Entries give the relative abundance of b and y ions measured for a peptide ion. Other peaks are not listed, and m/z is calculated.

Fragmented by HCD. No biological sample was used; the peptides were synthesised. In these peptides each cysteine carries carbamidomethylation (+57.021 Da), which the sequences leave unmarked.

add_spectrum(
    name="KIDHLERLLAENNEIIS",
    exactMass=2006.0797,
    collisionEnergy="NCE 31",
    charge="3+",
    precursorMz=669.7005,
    m_z=np.array([106.050, 110.071, 219.134, 242.186, 357.213, 446.754, 494.272, 503.296, 559.838, 595.356, 607.356, 659.878, 716.899, 736.399, 773.920, 838.442, 892.500, 894.984, 951.526, 1005.584, 1118.668, 1189.705, 1318.748, 1432.791]),
    int=np.array([3, 1, 18, 1, 4, 1, 1, 1, 3, 3, 1, 6, 14, 1, 29, 100, 1, 38, 1, 1, 2, 1, 1, 1]),
    ann=["y1+", "immonium H", "y2+", "b2+", "b3+", "b7++", "b4+", "b8++", "b9++", "b10++", "b5+", "b11++", "b12++", "b6+", "b13++", "b14++", "b7+", "b15++", "b16++", "b8+", "b9+", "b10+", "b11+", "b12+"]
)

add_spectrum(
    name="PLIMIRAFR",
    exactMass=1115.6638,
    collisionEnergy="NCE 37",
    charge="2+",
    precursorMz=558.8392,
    m_z=np.array([175.119, 211.144, 322.187, 324.228, 331.708, 393.224, 397.229, 453.771, 455.269, 510.313, 549.326, 662.410, 724.454, 793.450, 795.491, 906.534, 942.559, 1019.618]),
    int=np.array([55, 100, 5, 24, 4, 16, 8, 18, 10, 23, 4, 7, 8, 16, 5, 18, 13, 8]),
    ann=["y1+", "b2+", "y2+", "b3+", "y5++", "y3+", "y6++", "y7++", "b4+", "y8++", "y4+", "y5+", "b6+", "y6+", "b7+", "y7+", "b8+", "y8+"]
)

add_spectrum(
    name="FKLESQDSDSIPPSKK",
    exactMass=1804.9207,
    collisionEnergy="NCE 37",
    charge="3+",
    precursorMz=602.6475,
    m_z=np.array([147.113, 230.150, 275.208, 276.171, 278.676, 362.240, 389.255, 424.711, 459.293, 468.227, 518.297, 556.345, 605.329, 644.823, 669.429, 733.388, 756.461, 830.415, 848.415, 871.488, 935.447, 958.520, 1050.474, 1073.547, 1137.506, 1250.590, 1288.638]),
    int=np.array([6, 1, 3, 6, 18, 5, 3, 1, 25, 1, 4, 100, 2, 1, 2, 2, 4, 1, 4, 3, 2, 2, 5, 2, 6, 1, 1]),
    ann=["y1+", "y4++", "y2+", "b2+", "y5++", "y3+", "b3+", "b7++", "y4+", "b8++", "b4+", "y5+", "b5+", "y12++", "y6+", "b6+", "y7+", "b15++", "b7+", "y8+", "b8+", "y9+", "b9+", "y10+", "b10+", "b11+", "y12+"]
)

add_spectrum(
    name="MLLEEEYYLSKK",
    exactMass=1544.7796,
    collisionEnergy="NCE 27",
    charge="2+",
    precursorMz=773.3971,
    m_z=np.array([147.113, 245.132, 275.208, 358.216, 362.240, 475.324, 487.258, 530.271, 594.793, 616.301, 638.387, 651.335, 707.877, 745.344, 801.451, 908.407, 930.493, 1059.536, 1071.470, 1184.554, 1188.578, 1271.586, 1301.662, 1399.681, 1414.746]),
    int=np.array([8, 100, 7, 26, 24, 14, 10, 4, 9, 5, 14, 71, 27, 4, 22, 4, 25, 45, 4, 2, 59, 1, 60, 1, 6]),
    ann=["y1+", "b2+", "y2+", "b3+", "y3+", "y4+", "b4+", "y8++", "y9++", "b5+", "y5+", "y10++", "y11++", "b6+", "y6+", "b7+", "y7+", "y8+", "b8+", "b9+", "y9+", "b10+", "y10+", "b11+", "y11+"]
)

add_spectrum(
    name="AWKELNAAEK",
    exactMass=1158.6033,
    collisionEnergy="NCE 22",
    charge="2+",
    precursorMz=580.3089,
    m_z=np.array([147.113, 258.124, 276.155, 347.193, 386.219, 418.230, 451.751, 507.256, 515.261, 532.273, 544.790, 628.345, 645.357, 742.388, 774.399, 813.425, 884.462, 902.494, 1013.505]),
    int=np.array([10, 42, 6, 5, 8, 4, 100, 1, 14, 12, 27, 8, 23, 2, 70, 2, 5, 61, 10]),
    ann=["y1+", "b2+", "y2+", "y3+", "b3+", "y4+", "y8++", "b9++", "b4+", "y5+", "y9++", "b5+", "y6+", "b6+", "y7+", "b7+", "b8+", "y8+", "b9+"]
)

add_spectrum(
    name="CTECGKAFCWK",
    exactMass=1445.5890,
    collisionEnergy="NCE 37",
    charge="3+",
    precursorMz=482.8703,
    m_z=np.array([147.113, 262.086, 333.192, 391.128, 420.215, 448.726, 493.223, 528.741, 593.263, 640.291, 643.786, 711.328, 839.423, 896.445, 1056.475]),
    int=np.array([89, 22, 93, 16, 12, 17, 87, 58, 11, 60, 7, 100, 10, 29, 12]),
    ann=["y1+", "b2+", "y2+", "b3+", "y6++", "y7++", "y3+", "y8++", "y9++", "y4+", "y10++", "y5+", "y6+", "y7+", "y8+"]
)

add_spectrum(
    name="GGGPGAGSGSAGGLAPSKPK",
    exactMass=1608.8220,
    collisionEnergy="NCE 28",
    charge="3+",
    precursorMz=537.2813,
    m_z=np.array([115.050, 147.113, 172.072, 244.166, 269.124, 278.676, 314.195, 326.146, 370.737, 397.183, 399.248, 427.758, 535.304, 556.345, 578.820, 607.330, 627.382, 642.849, 671.360, 719.886, 748.397, 756.327, 797.488, 854.509, 870.370, 983.454]),
    int=np.array([2, 4, 6, 10, 7, 29, 19, 10, 3, 25, 2, 7, 6, 83, 11, 100, 28, 31, 42, 19, 5, 9, 4, 8, 19, 6]),
    ann=["b2+", "y1+", "b3+", "y2+", "b4+", "y5++", "y6++", "b5+", "y7++", "b6+", "y8++", "y9++", "y12++", "y5+", "y13++", "y14++", "y6+", "y15++", "y16++", "y17++", "y18++", "b11+", "y8+", "y9+", "b13+", "b14+"]
)